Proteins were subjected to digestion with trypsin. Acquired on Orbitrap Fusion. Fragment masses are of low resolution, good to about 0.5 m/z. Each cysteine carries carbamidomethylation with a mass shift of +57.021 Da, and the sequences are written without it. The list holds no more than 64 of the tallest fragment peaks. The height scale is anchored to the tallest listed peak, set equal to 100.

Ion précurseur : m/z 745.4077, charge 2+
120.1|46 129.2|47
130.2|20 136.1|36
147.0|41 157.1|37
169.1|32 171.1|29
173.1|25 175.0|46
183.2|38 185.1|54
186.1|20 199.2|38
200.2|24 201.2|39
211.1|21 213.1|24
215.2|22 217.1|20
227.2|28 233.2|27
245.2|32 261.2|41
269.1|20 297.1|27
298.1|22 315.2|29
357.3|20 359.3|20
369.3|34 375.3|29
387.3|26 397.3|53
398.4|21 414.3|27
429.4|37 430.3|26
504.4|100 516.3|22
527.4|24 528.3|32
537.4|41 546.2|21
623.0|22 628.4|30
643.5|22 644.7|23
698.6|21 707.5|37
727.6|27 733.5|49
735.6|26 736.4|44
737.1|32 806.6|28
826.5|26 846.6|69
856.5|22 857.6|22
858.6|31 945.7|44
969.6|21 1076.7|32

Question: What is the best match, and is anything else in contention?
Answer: QADVMVIAGTPFIK (confidence 99%)

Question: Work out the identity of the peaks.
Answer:
- 120.1: immonium F
- 129.2: y1-H2O
- 147.0: y1
- 200.2: b2
- 297.1: b3-H2O
- 315.2: b3
- 414.3: b4
- 504.4: y4
- 527.4: b5-H2O
- 528.3: b5-NH3
- 733.5: y7
- 736.4: precursor-H2O++
- 846.6: y8
- 945.7: y9
- 1076.7: y10